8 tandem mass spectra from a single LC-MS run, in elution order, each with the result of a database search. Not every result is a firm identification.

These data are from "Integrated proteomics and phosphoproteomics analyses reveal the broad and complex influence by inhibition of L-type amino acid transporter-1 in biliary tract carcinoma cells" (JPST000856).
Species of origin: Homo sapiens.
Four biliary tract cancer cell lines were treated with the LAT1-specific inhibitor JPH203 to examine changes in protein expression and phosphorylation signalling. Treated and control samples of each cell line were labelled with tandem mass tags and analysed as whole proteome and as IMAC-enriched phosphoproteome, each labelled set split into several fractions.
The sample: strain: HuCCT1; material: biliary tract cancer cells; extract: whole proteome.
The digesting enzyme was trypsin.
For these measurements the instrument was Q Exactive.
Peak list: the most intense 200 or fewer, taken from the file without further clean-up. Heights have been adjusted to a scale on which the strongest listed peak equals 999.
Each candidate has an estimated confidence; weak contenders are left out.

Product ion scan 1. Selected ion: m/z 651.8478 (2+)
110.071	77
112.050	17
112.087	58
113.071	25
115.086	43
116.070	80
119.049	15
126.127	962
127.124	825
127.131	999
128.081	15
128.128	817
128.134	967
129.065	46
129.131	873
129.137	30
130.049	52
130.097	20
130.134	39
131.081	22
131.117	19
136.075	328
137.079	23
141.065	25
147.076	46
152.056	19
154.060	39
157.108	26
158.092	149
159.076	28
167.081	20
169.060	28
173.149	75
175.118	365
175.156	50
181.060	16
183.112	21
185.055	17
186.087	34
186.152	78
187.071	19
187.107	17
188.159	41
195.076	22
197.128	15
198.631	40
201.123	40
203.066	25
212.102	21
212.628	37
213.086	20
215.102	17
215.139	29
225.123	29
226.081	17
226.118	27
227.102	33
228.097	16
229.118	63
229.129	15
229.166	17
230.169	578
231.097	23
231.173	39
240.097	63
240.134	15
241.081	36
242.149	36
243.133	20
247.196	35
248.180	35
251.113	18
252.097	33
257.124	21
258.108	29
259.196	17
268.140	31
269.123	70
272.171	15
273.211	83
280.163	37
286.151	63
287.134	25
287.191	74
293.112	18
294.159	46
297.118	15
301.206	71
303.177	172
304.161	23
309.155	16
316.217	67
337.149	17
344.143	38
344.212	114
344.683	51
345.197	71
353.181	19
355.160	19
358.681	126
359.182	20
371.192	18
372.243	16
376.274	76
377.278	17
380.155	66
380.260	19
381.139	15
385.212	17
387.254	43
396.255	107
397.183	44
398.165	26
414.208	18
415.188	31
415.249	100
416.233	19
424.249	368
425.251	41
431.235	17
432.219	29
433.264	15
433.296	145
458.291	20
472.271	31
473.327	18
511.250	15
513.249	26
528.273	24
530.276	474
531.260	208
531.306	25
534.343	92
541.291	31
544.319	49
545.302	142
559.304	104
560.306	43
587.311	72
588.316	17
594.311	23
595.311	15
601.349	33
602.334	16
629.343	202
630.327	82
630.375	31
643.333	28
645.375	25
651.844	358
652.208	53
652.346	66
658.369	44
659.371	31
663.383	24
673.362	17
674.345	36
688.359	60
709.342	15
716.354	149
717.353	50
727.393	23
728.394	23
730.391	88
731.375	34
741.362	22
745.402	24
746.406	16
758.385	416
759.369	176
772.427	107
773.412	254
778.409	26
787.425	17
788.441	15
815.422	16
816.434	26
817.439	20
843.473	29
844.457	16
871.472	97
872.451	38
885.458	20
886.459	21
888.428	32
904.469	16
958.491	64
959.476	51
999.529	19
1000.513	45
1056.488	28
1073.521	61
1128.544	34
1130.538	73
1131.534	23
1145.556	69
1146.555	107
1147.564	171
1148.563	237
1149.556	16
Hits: {"[+229.1629]-NADVELQ[+0.9840]QR": "98%"}
Modified residues: a TMT 6/10/11-plex tag on the N-terminus and deamidation on Q7 | Calculated mass: 1301.6778 Da | Mass error: +2.5 ppm
What each peak is: 112.087 imm R-NH3, 126.127 reporter ion, 127.124 reporter ion, 127.131 reporter ion, 128.128 reporter ion, 128.134 reporter ion, 129.131 reporter ion, 129.137 reporter ion, 130.134 reporter ion, 157.108 y1-H2O, 158.092 y1-NH3, 175.118 y1, 230.169 intact tag, 231.173 intact tag isotope, 286.151 y2-NH3, 303.177 y2, 316.217 a1, 344.143 int. DVE, 344.212 b1, 371.192 int. LQ[+0.9840]Q, 387.254 a2, 414.208 y3-H2O, 415.188 y3-NH3, 415.249 b2, 432.219 y3, 513.249 b3-NH3, 528.273 y4-NH3, 530.276 b3, 545.302 y4, 601.349 a4, 629.343 b4, 643.333 p-NH3++, 651.844 p++, 652.346 p++ isotope, 674.345 y5, 730.391 a5, 741.362 b5-NH3, 758.385 b5, 773.412 y6, 843.473 a6, 871.472 b6, 959.476 y8, 1000.513 b7

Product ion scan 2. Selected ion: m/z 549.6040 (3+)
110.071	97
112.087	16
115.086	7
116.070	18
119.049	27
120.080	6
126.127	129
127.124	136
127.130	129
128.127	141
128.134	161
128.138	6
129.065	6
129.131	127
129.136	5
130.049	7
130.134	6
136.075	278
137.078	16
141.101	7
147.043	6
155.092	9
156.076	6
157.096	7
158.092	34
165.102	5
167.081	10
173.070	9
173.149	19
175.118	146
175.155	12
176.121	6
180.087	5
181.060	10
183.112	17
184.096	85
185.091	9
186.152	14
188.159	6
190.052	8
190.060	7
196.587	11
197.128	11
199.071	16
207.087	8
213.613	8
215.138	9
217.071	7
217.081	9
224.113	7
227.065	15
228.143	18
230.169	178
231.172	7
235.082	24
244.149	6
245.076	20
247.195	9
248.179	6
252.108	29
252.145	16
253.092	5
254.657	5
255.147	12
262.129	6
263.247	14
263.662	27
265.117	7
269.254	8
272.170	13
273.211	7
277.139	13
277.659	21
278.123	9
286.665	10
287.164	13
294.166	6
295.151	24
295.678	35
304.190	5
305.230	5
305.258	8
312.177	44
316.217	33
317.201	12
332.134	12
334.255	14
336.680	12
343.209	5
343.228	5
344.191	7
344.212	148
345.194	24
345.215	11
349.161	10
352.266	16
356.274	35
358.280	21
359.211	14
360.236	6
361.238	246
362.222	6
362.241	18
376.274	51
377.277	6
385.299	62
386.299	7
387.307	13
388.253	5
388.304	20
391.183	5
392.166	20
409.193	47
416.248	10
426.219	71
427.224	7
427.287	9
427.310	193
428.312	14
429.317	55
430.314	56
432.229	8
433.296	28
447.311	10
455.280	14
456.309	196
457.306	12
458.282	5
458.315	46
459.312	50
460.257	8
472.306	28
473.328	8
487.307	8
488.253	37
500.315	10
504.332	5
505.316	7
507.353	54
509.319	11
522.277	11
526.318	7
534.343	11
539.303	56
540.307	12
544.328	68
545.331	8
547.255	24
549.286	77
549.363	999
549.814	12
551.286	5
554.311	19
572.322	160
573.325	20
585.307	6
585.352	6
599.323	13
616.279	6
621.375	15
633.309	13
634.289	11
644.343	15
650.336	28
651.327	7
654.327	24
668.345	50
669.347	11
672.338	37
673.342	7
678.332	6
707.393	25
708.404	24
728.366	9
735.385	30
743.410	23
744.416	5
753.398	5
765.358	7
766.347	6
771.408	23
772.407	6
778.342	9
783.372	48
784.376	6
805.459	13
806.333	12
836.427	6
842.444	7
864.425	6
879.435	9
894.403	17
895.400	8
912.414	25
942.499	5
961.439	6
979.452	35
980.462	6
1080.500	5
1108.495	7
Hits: {"[+229.1629]-NK[+100.0160]YEDEINHR": "90%"}
Modified residues: a TMT 6/10/11-plex tag on the N-terminus and succinylation on K2 | Calculated mass: 1645.7899 Da | Mass error: +0.2 ppm
What each peak is: 110.071 imm H, 112.087 imm R-NH3, 126.127 reporter ion, 127.124 reporter ion, 127.130 reporter ion, 128.127 reporter ion, 128.134 reporter ion, 128.138 reporter ion, 129.131 reporter ion, 129.136 reporter ion, 130.134 reporter ion, 136.075 imm Y, 137.078 imm Y isotope, 158.092 y1-NH3, 175.118 y1, 176.121 y1 isotope, 213.613 y3++, 230.169 intact tag, 231.172 intact tag isotope, 277.659 b2-H2O++, 286.665 b2++, 294.166 y2-H2O, 295.151 y2-NH3, 312.177 y2, 316.217 a1, 344.212 b1, 345.215 b1 isotope, 409.193 y3-NH3, 426.219 y3, 427.224 y3 isotope, 522.277 y4-NH3, 539.303 y4, 540.307 y4 isotope, 544.328 a2, 545.331 a2 isotope, 554.311 b2-H2O, 572.322 b2, 573.325 b2 isotope, 650.336 y5-H2O, 668.345 y5, 669.347 y5 isotope, 707.393 a3, 735.385 b3, 765.358 y6-H2O, 766.347 y6-NH3, 783.372 y6, 784.376 y6 isotope, 836.427 a4, 864.425 b4, 894.403 y7-H2O, 895.400 y7-H2O isotope, 912.414 y7, 961.439 b5-H2O, 979.452 b5, 980.462 b5 isotope, 1080.500 a6, 1108.495 b6

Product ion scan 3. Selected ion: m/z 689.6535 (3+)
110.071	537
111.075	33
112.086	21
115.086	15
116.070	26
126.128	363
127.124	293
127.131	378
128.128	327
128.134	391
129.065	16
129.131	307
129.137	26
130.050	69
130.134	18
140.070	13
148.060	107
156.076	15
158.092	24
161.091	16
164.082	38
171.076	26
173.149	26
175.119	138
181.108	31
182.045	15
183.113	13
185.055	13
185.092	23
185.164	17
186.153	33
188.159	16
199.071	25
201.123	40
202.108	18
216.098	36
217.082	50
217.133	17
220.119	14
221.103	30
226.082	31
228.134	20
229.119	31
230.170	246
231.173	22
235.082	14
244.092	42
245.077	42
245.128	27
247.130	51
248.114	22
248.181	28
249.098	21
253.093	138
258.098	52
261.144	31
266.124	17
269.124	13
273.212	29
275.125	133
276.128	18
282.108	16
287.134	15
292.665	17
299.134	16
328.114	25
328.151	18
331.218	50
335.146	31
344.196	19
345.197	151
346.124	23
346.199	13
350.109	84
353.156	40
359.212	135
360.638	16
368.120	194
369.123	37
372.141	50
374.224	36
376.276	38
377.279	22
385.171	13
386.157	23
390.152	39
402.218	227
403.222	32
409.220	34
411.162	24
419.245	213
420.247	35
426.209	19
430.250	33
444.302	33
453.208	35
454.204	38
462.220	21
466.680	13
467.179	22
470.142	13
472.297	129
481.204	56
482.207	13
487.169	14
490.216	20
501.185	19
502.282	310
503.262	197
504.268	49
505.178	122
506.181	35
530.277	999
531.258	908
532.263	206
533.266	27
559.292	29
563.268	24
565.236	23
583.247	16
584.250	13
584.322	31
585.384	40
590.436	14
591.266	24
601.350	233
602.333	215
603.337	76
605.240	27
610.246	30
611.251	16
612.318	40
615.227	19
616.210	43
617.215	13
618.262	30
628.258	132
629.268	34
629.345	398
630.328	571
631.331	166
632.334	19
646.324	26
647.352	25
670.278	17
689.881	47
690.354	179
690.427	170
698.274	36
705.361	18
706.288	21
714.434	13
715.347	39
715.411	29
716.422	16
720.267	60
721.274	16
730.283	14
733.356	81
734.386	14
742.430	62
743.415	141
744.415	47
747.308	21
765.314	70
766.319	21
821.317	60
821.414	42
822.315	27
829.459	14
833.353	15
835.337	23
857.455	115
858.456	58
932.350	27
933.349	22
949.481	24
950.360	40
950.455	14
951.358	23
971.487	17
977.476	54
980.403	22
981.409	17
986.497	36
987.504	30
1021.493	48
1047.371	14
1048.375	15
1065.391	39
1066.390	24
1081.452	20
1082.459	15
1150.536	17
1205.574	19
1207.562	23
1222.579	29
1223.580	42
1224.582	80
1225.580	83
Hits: {"[+229.1629]-DGQVIN[+0.9840]ETSQHHDDLE": "65%", "[+229.1629]-DGQ[+0.9840]VINETSQHHDDLE": "30%"}
These differ only in where the modification sits.
What each peak is under the best match: 110.071 imm H, 111.075 imm H isotope, 126.128 reporter ion, 127.124 reporter ion, 127.131 reporter ion, 128.128 reporter ion, 128.134 reporter ion, 129.131 reporter ion, 129.137 reporter ion, 130.050 y1-H2O, 130.134 reporter ion, 148.060 y1, 230.170 intact tag, 231.173 intact tag isotope, 261.144 y2, 328.114 int. N[+0.9840]ET-H2O, 335.146 int. SQH-H2O, 345.197 b1, 346.124 int. N[+0.9840]ET, 346.199 b1 isotope, 353.156 int. SQH, 368.120 int. HDD, 369.123 int. HDD isotope, 374.224 a2, 390.152 int. HHD, 402.218 b2, 403.222 b2 isotope, 454.204 int. TSQH, 481.204 int. HDDL, 482.207 int. HDDL isotope, 490.216 int. SQHH, 502.282 a3, 505.178 int. HHDD, 506.181 int. HHDD isotope, 530.277 b3, 601.350 a4, 610.246 y5-H2O, 611.251 y5-H2O isotope, 612.318 b4-NH3, 628.258 y5, 629.345 b4, 714.434 a5, 742.430 b5, 747.308 y6-H2O, 765.314 y6, 766.319 y6 isotope, 829.459 a6, 857.455 b6, 858.456 b6 isotope, 980.403 y8, 981.409 y8 isotope, 986.497 b7, 987.504 b7 isotope, 1081.452 y9, 1082.459 y9 isotope

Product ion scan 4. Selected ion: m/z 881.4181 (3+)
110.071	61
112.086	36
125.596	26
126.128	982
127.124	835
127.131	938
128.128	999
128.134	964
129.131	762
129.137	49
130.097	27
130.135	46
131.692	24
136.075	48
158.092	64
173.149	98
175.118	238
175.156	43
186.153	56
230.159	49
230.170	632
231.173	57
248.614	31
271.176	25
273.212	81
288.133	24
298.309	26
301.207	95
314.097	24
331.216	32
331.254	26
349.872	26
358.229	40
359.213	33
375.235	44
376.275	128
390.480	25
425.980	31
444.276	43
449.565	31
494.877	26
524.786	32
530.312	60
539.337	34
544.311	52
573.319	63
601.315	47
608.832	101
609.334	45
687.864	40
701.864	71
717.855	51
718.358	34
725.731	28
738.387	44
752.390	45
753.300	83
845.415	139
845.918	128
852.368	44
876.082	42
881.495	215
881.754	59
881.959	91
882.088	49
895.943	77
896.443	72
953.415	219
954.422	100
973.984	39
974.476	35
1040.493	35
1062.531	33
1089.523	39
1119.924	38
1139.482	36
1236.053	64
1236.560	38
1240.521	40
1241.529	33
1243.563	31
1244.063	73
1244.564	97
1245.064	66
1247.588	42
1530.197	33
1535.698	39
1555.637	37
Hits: none found

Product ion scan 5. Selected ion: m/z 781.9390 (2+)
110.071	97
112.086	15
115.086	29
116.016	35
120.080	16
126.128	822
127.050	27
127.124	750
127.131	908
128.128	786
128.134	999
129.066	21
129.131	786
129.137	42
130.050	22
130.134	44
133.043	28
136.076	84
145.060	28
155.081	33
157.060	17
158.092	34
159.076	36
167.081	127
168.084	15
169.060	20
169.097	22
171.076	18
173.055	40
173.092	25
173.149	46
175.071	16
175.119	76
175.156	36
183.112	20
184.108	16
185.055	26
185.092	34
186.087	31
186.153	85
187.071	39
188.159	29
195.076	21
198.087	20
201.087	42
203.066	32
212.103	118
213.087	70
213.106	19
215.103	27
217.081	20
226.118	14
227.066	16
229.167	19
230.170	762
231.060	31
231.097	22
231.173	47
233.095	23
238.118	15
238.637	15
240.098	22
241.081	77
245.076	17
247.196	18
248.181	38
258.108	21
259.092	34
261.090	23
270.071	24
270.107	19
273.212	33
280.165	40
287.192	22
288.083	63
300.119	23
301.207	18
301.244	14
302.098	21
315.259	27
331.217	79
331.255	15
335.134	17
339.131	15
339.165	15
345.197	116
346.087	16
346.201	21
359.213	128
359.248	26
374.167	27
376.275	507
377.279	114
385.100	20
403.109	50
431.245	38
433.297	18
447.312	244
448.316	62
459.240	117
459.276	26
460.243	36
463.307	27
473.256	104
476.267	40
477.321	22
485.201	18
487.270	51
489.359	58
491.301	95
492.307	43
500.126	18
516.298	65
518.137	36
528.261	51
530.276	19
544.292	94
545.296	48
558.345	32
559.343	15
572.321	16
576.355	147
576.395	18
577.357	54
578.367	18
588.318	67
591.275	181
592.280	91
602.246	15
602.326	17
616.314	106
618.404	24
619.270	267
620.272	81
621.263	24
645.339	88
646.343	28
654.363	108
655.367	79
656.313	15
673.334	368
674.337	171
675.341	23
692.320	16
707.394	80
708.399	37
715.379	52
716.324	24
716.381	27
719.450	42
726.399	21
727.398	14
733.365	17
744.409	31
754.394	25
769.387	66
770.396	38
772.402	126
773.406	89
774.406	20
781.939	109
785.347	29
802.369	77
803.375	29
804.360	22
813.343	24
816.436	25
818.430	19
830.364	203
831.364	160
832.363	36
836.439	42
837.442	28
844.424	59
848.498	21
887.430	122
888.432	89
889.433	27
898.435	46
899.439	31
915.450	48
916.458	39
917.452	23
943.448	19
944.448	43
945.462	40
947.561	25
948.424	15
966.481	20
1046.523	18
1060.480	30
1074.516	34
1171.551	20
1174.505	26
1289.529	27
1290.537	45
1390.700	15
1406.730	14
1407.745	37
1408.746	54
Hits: {"[+229.1629]-Q[+0.9840]QEVETELK[+229.1629]": "99%"}
Modified residues: a TMT 6/10/11-plex tag on the N-terminus, deamidation on Q1 and a TMT 6/10/11-plex tag on K9 | Calculated mass: 1561.8605 Da | Mass error: +1.9 ppm
What each peak is: 126.128 reporter ion, 127.124 reporter ion, 127.131 reporter ion, 128.128 reporter ion, 128.134 reporter ion, 129.131 reporter ion, 129.137 reporter ion, 130.134 reporter ion, 230.170 intact tag, 231.173 intact tag isotope, 331.217 a1, 359.213 b1, 359.248 y1-NH3, 376.275 y1, 377.279 y1 isotope, 459.276 a2, 487.270 b2, 489.359 y2, 588.318 a3, 616.314 b3, 618.404 y3, 715.379 b4, 716.381 b4 isotope, 719.450 y4, 781.939 p++, 844.424 b5, 848.498 y5, 947.561 y6, 1046.523 a7, 1074.516 b7

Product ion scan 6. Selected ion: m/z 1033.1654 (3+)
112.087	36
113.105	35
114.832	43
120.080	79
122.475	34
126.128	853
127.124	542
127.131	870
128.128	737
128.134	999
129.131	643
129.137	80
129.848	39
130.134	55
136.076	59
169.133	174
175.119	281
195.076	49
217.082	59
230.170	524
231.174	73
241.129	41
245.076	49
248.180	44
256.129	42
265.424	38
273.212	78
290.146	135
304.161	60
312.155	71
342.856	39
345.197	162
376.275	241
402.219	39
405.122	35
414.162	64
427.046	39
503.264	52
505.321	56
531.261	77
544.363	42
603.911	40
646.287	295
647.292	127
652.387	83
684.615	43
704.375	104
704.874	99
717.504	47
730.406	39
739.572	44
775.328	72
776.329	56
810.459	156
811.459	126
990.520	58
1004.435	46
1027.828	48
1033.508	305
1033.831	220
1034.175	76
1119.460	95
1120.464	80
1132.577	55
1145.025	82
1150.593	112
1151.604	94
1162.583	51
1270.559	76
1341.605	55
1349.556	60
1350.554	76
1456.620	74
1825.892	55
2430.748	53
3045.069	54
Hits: {"[+229.1629]-DGEDQ[+0.9840]TQDTELVETRPAGDGTFQ[+0.9840]K[+229.1629]": "90%", "[+229.1629]-DGEDQTQ[+0.9840]DTELVETRPAGDGTFQ[+0.9840]K[+229.1629]": "5%"}
These differ only in where the modification sits.
Modified residues: a TMT 6/10/11-plex tag on the N-terminus, deamidation on Q5, deamidation on Q23 and a TMT 6/10/11-plex tag on K24 | Calculated mass: 3096.4777 Da | Mass error: -1.1 ppm
What each peak is under the best match: 112.087 imm R-NH3, 120.080 imm F, 126.128 reporter ion, 127.124 reporter ion, 127.131 reporter ion, 128.128 reporter ion, 128.134 reporter ion, 129.131 reporter ion, 129.137 reporter ion, 130.134 reporter ion, 230.170 intact tag, 231.174 intact tag isotope, 345.197 b1, 376.275 y1, 402.219 b2, 503.264 a3, 505.321 y2, 531.261 b3, 646.287 b4, 647.292 b4 isotope, 652.387 y3, 704.375 y11++, 704.874 y11++ isotope, 775.328 b5, 776.329 b5 isotope, 810.459 y5, 811.459 y5 isotope, 1004.435 b7, 1119.460 b8, 1120.464 b8 isotope, 1132.577 y9-H2O, 1150.593 y9, 1151.604 y9 isotope, 1349.556 b10, 1350.554 b10 isotope

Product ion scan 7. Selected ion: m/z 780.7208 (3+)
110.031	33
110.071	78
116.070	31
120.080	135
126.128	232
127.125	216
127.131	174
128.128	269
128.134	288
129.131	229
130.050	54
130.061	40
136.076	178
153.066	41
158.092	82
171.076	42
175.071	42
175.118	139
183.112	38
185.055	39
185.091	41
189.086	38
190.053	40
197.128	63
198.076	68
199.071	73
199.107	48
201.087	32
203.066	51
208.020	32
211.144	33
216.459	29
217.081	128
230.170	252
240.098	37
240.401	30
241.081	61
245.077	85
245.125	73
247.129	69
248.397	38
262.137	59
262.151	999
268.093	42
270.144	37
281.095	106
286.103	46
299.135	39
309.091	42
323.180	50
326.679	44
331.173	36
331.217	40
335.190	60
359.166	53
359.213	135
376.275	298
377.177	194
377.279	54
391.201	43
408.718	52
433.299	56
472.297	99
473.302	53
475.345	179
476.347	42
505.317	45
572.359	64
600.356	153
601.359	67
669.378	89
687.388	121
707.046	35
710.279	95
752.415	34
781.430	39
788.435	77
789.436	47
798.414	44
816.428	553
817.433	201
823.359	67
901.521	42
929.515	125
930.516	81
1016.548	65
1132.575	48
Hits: {"[+229.1629]-ELQSQ[+0.9840]ISDTSVVLSMDN[+0.9840]SR": "99%"}
Modified residues: a TMT 6/10/11-plex tag on the N-terminus, deamidation on Q5 and deamidation on N17 | Calculated mass: 2339.1365 Da | Mass error: +1.7 ppm
What each peak is: 126.128 reporter ion, 127.125 reporter ion, 127.131 reporter ion, 128.128 reporter ion, 128.134 reporter ion, 129.131 reporter ion, 158.092 y1-NH3, 171.076 int. TS-H2O, 175.071 int. SD-CO, 175.118 y1, 185.055 int. SD-H2O, 189.086 int. TS, 199.071 int. SQ[+0.9840]-H2O, 203.066 int. SD, 217.081 int. SQ[+0.9840], 230.170 intact tag, 245.125 y2-NH3, 262.151 y2, 331.217 a1, 359.166 y3-H2O, 359.213 b1, 377.177 y3, 472.297 b2, 473.302 b2 isotope, 572.359 a3, 600.356 b3, 601.359 b3 isotope, 669.378 b4-H2O, 687.388 b4, 710.279 y6, 788.435 a5, 789.436 a5 isotope, 798.414 b5-H2O, 816.428 b5, 817.433 b5 isotope, 823.359 y7, 901.521 a6, 929.515 b6, 930.516 b6 isotope, 1016.548 b7

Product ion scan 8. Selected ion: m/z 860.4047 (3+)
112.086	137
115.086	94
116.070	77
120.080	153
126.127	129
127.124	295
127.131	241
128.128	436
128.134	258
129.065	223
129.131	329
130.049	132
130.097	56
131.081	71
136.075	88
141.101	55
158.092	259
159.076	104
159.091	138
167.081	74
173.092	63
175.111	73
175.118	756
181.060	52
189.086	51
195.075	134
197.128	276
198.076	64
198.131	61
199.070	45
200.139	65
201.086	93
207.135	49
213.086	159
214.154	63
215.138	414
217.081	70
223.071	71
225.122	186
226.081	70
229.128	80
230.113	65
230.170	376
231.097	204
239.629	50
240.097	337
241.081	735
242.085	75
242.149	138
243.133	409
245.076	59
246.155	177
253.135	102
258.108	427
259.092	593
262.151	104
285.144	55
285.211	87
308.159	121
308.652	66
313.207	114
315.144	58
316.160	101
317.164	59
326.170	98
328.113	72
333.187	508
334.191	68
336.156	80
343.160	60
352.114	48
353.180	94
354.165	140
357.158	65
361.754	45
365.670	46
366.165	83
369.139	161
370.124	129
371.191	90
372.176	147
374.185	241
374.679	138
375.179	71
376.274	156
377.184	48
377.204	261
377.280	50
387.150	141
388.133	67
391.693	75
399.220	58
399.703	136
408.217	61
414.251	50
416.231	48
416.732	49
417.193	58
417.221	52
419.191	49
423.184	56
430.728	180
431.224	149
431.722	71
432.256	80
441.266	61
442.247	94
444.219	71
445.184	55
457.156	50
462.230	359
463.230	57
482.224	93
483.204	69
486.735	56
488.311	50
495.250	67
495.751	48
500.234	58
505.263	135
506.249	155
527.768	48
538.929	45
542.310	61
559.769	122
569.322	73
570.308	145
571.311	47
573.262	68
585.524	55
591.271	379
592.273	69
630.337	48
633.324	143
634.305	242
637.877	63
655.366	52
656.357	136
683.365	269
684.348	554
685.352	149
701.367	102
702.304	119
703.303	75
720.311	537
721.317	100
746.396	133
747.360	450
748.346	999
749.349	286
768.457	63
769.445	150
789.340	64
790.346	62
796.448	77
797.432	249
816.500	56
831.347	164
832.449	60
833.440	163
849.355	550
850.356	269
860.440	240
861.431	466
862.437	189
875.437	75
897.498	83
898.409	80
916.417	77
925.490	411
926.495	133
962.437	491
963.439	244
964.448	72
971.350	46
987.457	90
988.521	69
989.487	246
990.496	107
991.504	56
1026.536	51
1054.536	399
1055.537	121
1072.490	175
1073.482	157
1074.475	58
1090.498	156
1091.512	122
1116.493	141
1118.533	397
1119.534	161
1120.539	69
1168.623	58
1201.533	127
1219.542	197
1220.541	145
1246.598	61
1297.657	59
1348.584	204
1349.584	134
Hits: {"[+229.1629]-M[+15.9949]QQNIQ[+0.9840]ELEEQLEEEESAR": "45%", "[+229.1629]-M[+15.9949]QQN[+0.9840]IQELEEQLEEEESAR": "25%", "[+229.1629]-M[+15.9949]QQ[+0.9840]NIQELEEQLEEEESAR": "20%", "[+229.1629]-M[+15.9949]Q[+0.9840]QNIQELEEQLEEEESAR": "5%"}
These differ only in where the modification sits.
What each peak is under the best match: 112.086 imm R-NH3, 126.127 reporter ion, 127.124 reporter ion, 127.131 reporter ion, 128.128 reporter ion, 128.134 reporter ion, 129.131 reporter ion, 158.092 y1-NH3, 175.118 y1, 229.128 y2-NH3, 230.170 intact tag, 246.155 y2, 316.160 y3-NH3, 333.187 y3, 334.191 y3 isotope, 353.180 int. EQL-H2O, 354.165 int. IQ[+0.9840]E-H2O, 369.139 int. EEQ-H2O, 370.124 int. EEE-H2O, 371.191 int. EQL, 372.176 int. IQ[+0.9840]E, 377.204 b1, 387.150 int. EEQ, 388.133 int. EEE, 441.266 b2-CH4SO, 444.219 y4-H2O, 462.230 y4, 463.230 y4 isotope, 500.234 int. LEEQ, 505.263 b2, 569.322 b3-CH4SO, 573.262 y5-H2O, 591.271 y5, 592.273 y5 isotope, 633.324 b3, 683.365 b4-CH4SO, 702.304 y6-H2O, 703.303 y6-H2O isotope, 720.311 y6, 721.317 y6 isotope, 747.360 b4, 796.448 b5-CH4SO, 831.347 y7-H2O, 849.355 y7, 850.356 y7 isotope, 925.490 b6-CH4SO, 926.495 b6-CH4SO isotope, 962.437 y8, 963.439 y8 isotope, 964.448 y8 2nd isotope, 989.487 b6, 990.496 b6 isotope, 991.504 b6 2nd isotope, 1054.536 b7-CH4SO, 1055.537 b7-CH4SO isotope, 1072.490 y9-H2O, 1090.498 y9, 1118.533 b7, 1119.534 b7 isotope, 1120.539 b7 2nd isotope, 1201.533 y10-H2O, 1219.542 y10, 1220.541 y10 isotope, 1348.584 y11, 1349.584 y11 isotope